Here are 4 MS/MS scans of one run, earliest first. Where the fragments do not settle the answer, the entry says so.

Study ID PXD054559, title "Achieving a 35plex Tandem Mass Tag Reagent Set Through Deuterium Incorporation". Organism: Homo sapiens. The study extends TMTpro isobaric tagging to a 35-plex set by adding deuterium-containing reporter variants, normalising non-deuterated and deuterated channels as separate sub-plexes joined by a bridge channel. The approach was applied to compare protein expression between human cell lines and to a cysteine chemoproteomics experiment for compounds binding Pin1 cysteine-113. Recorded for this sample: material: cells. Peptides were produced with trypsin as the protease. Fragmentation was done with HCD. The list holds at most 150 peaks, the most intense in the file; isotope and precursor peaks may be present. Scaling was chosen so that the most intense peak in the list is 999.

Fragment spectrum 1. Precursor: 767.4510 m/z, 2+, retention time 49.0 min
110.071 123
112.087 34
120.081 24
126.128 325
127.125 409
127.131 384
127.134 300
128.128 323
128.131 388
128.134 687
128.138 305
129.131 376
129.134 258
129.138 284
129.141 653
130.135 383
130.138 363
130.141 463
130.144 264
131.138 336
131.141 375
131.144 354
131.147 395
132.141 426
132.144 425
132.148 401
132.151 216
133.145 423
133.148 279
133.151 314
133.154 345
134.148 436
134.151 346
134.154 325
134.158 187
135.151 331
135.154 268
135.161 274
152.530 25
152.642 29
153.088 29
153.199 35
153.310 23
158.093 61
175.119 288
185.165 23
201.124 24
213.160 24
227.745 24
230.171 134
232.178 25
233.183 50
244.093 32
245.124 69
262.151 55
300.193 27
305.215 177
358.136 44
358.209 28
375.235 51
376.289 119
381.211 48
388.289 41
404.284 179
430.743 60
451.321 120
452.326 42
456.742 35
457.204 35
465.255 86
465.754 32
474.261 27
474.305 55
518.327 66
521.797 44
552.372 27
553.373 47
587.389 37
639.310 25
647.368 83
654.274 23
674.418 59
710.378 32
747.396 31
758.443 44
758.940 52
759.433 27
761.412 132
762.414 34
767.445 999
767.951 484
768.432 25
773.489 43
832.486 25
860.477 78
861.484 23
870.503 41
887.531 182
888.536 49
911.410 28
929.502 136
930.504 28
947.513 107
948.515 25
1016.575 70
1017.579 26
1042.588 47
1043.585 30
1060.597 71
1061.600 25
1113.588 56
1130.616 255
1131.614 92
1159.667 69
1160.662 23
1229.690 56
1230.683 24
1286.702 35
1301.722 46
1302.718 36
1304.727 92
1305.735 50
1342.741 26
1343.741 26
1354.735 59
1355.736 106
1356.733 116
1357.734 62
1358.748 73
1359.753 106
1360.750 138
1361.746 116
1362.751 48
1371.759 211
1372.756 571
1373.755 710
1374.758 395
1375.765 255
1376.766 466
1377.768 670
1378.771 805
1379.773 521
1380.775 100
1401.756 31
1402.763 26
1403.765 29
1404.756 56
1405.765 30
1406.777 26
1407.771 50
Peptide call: (tmtpro)-VNENVSLVISR
Confidence: almost certain
Competing matches: nothing close
Explained intensity: 70%; Taxon: Homo sapiens; Measured neutral mass: 1532.887 Da; Peptide ends: one end was not made by the enzyme; Residues whose order the peaks leave open: none
Labelled peaks: immonium R-NH3 112.087 | reporter 126.128 | reporter 127.125 | reporter 127.131 | reporter 127.134 | reporter 128.128 | reporter 128.131 | reporter 128.134 | reporter 128.138 | reporter 129.131 | reporter 129.134 | reporter 129.138 | reporter 129.141 | reporter 130.135 | reporter 130.138 | reporter 130.141 | reporter 130.144 | reporter 131.138 | reporter 131.141 | reporter 131.144 | reporter 131.147 | reporter 132.141 | reporter 132.144 | reporter 132.148 | reporter 132.151 | reporter 133.145 | reporter 133.148 | reporter 133.151 | reporter 133.154 | reporter 134.148 | reporter 134.151 | reporter 134.154 | reporter 134.158 | reporter 135.151 | reporter 135.154 | reporter 135.161 | y1-NH3+ 158.093 | y1+ 175.119 | y2-NH3+ 245.124 | y2+ 262.151 | int(VSL) 300.193 | whole tag 305.215 | int(NEN) 358.136 | y3-NH3+ 358.209 | y3+ 375.235 | a1+ 376.289 | b1+ 404.284 | int(NENV) 457.204 | y4+ 474.305 | b2+ 518.327 | y5+ 587.389 | b3+ 647.368 | y6+ 674.418 | prec-H2O++ 758.443 | prec-NH3++ 758.940 | b4+ 761.412 | b4+ isotope 762.414 | prec++ 767.445 | prec++ isotope 767.951 | y7+ 773.489 | a5+ 832.486 | b5+ 860.477 | b5+ isotope 861.484 | y8-NH3+ 870.503 | y8+ 887.531 | y8+ isotope 888.536 | b6-H2O+ 929.502 | b6-H2O+ isotope 930.504 | b6+ 947.513 | b6+ isotope 948.515 | y9+ 1016.575 | y9+ isotope 1017.579 | b7-H2O+ 1042.588 | b7-H2O+ isotope 1043.585 | b7+ 1060.597 | b7+ isotope 1061.600 | y10-NH3+ 1113.588 | y10+ 1130.616 | y10+ isotope 1131.614 | b8+ 1159.667 | b8+ isotope 1160.662

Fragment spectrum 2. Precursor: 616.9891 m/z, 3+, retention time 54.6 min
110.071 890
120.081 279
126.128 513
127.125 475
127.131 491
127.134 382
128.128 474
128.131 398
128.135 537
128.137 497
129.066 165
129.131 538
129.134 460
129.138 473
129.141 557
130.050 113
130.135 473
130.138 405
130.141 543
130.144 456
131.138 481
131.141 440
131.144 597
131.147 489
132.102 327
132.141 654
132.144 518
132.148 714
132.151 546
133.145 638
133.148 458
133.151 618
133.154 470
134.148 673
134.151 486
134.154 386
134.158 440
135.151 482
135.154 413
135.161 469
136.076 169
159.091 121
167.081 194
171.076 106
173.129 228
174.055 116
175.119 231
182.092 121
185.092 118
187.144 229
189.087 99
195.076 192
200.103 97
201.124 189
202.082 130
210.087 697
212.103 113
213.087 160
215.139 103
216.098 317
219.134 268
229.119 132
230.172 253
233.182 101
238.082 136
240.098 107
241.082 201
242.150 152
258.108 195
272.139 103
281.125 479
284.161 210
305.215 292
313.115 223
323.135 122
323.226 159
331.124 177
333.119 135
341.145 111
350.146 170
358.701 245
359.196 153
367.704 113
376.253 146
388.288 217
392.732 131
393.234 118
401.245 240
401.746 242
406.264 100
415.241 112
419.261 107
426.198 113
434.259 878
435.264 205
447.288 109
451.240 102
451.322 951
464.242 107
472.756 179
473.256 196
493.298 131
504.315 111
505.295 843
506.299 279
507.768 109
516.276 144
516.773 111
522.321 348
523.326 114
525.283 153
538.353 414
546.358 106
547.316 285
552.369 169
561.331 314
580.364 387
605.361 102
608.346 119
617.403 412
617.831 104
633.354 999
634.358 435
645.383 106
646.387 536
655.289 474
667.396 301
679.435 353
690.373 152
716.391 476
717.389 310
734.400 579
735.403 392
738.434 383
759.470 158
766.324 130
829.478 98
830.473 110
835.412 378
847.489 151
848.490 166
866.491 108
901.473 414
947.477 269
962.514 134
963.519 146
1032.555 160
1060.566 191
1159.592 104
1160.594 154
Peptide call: not identified
Measured neutral mass: 1847.945 Da

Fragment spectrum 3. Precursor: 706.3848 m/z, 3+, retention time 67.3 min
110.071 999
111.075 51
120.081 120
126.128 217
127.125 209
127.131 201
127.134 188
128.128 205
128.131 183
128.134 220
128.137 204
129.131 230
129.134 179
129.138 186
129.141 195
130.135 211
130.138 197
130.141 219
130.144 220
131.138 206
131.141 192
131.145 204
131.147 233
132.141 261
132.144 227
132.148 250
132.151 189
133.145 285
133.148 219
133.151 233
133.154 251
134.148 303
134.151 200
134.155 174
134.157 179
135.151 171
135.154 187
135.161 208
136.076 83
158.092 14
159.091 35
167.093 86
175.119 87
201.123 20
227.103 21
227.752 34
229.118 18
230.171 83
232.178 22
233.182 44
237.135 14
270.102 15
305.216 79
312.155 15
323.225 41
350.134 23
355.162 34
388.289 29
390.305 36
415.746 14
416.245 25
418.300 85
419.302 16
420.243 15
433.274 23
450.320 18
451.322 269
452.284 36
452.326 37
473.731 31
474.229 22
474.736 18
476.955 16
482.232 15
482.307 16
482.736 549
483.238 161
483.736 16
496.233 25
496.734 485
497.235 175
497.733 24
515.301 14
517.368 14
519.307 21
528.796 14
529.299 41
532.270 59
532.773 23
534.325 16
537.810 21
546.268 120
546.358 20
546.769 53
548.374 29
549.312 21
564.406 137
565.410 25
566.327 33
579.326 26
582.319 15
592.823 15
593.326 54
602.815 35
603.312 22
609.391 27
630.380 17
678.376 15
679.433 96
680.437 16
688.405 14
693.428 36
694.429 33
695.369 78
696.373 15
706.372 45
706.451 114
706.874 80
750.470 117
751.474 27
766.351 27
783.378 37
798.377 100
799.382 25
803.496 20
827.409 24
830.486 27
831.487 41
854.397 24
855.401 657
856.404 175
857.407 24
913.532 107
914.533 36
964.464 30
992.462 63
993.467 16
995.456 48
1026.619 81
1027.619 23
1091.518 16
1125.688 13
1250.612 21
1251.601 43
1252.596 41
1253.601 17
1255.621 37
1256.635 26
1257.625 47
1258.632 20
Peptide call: (tmtpro)-FNECGHVLYADIK(tmtpro)
Confidence: almost certain
Competing matches: nothing close
Explained intensity: 80%; Taxon: Homo sapiens; Measured neutral mass: 2116.133 Da; Residues whose order the peaks leave open: none
Labelled peaks: immonium H 110.071 | immonium H isotope 111.075 | immonium F 120.081 | reporter 126.128 | reporter 127.125 | reporter 127.131 | reporter 127.134 | reporter 128.128 | reporter 128.131 | reporter 128.134 | reporter 128.137 | reporter 129.131 | reporter 129.134 | reporter 129.138 | reporter 129.141 | reporter 130.135 | reporter 130.138 | reporter 130.141 | reporter 130.144 | reporter 131.138 | reporter 131.141 | reporter 131.145 | reporter 131.147 | reporter 132.141 | reporter 132.144 | reporter 132.148 | reporter 132.151 | reporter 133.145 | reporter 133.148 | reporter 133.151 | reporter 133.154 | reporter 134.148 | reporter 134.151 | reporter 134.155 | reporter 134.157 | reporter 135.151 | reporter 135.154 | reporter 135.161 | immonium Y 136.076 | int(DI-CO) 201.123 | int(DI) 229.118 | int(HV) 237.135 | whole tag 305.216 | int(YAD) 350.134 | y1+ 451.322 | b1+ 452.284 | y1+ isotope 452.326 | b6++ 496.734 | b6++ isotope 497.235 | b6++ 2nd isotope 497.733 | b7++ 546.268 | b7++ isotope 546.769 | y2+ 564.406 | y2+ isotope 565.410 | b2+ 566.327 | b8++ 602.815 | b8++ isotope 603.312 | y3+ 679.433 | y3+ isotope 680.437 | b3+ 695.369 | b3+ isotope 696.373 | y4+ 750.470 | y4+ isotope 751.474 | b4+ 798.377 | b4+ isotope 799.382 | a5+ 827.409 | b5+ 855.401 | b5+ isotope 856.404 | b5+ 2nd isotope 857.407 | y5+ 913.532 | y5+ isotope 914.533 | a6+ 964.464 | b6+ 992.462 | b6+ isotope 993.467 | y6+ 1026.619 | y6+ isotope 1027.619 | y7+ 1125.688

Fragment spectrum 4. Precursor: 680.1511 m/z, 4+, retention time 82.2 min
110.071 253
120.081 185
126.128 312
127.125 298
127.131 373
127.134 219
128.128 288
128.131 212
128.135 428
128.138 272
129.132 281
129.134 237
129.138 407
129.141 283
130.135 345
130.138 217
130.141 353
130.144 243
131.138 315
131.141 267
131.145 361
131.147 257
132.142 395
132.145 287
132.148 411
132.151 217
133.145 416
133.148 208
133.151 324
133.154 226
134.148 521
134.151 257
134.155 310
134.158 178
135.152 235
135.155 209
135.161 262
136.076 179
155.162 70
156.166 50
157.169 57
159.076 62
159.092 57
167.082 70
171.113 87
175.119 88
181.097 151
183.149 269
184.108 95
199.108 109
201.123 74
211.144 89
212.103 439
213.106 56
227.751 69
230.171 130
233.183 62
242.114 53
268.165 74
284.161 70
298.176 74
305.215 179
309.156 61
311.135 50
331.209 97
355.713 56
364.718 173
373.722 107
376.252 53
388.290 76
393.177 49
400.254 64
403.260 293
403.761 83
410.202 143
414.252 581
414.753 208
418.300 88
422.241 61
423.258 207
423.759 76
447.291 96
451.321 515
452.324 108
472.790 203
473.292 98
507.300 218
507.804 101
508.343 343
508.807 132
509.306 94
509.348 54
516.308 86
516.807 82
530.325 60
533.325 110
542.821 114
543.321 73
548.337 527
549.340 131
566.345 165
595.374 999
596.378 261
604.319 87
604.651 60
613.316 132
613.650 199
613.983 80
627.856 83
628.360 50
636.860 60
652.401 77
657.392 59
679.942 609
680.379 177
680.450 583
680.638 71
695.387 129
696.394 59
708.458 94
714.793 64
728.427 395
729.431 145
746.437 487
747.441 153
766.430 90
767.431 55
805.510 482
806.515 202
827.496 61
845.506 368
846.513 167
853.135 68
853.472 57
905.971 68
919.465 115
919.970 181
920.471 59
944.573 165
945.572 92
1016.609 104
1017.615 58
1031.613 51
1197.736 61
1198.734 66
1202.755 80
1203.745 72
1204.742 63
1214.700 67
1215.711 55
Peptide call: (tmtpro)-AATPTVVSATSLVPTPNPISGK(tmtpro) at M+1
Confidence: almost certain
Competing matches: nothing close
Explained intensity: 65%; Taxon: Homo sapiens; Measured neutral mass: 2716.575 Da (M+1 peak); Residues whose order the peaks leave open: P4-T5, A9-L12, P14-T15, P16-N17
Labelled peaks: reporter 126.128 | reporter 127.125 | reporter 127.131 | reporter 127.134 | reporter 128.128 | reporter 128.131 | reporter 128.135 | reporter 128.138 | reporter 129.132 | reporter 129.134 | reporter 129.138 | reporter 129.141 | reporter 130.135 | reporter 130.138 | reporter 130.141 | reporter 130.144 | reporter 131.138 | reporter 131.141 | reporter 131.145 | reporter 131.147 | reporter 132.142 | reporter 132.145 | reporter 132.148 | reporter 132.151 | reporter 133.145 | reporter 133.148 | reporter 133.151 | reporter 133.154 | reporter 134.148 | reporter 134.151 | reporter 134.155 | reporter 134.158 | reporter 135.152 | reporter 135.155 | reporter 135.161 | int(PTV) 298.176 | whole tag 305.215 | int(PNP) 309.156 | b1+ 376.252 | y5++ 403.260 | y5++ isotope 403.761 | int(PTPN) 410.202 | int(PNPI) 422.241 | b2+ 447.291 | y1+ 451.321 | y1+ isotope 452.324 | y2+ 508.343 | y7++ 508.807 | y7++ isotope 509.306 | y2+ isotope 509.348 | b3-H2O+ 530.325 | b3+ 548.337 | b3+ isotope 549.340 | y3+ 595.374 | y3+ isotope 596.378 | y10++ 657.392 | y4+ 708.458 | b5-H2O+ 728.427 | b5-H2O+ isotope 729.431 | b5+ 746.437 | b5+ isotope 747.441 | y5+ 805.510 | y5+ isotope 806.515 | b6-H2O+ 827.496 | b6+ 845.506 | b6+ isotope 846.513 | b7+ 944.573 | b7+ isotope 945.572 | y7+ 1016.609 | y7+ isotope 1017.615 | b8+ 1031.613 | y9+ 1214.700 | y9+ isotope 1215.711